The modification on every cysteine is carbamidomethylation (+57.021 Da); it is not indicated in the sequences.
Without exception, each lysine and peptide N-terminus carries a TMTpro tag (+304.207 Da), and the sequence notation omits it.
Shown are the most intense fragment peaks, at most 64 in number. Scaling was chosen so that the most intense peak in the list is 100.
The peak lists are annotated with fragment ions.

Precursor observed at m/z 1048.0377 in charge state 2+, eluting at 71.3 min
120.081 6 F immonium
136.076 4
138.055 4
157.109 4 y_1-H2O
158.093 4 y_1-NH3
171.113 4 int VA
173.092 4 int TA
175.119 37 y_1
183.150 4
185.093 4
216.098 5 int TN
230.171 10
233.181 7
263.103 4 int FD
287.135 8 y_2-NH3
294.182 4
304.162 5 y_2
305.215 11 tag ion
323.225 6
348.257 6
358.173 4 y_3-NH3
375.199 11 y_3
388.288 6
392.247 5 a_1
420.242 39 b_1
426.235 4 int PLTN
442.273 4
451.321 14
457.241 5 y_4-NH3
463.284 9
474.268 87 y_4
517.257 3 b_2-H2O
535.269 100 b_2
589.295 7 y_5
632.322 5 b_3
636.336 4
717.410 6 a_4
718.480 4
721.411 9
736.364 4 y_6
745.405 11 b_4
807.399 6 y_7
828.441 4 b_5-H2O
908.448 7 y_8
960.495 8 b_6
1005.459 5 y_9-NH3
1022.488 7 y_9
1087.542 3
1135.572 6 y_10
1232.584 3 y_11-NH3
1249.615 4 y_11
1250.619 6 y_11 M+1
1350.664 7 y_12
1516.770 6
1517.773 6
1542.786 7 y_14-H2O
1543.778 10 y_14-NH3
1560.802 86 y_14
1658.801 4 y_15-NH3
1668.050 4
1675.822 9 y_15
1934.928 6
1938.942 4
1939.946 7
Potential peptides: {"DDPLTNLNTAFDVAER": "99%"}
Precursor error: +2.6 ppm
Neutral mass: 2094.061 Da
Order not shown by the fragments: none

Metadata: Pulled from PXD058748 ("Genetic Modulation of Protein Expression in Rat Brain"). Sample organism: Rattus norvegicus. The sample: material: whole brain. The peptides come from proteins digested with trypsin. Fragmentation: HCD; instrument: Orbitrap Fusion.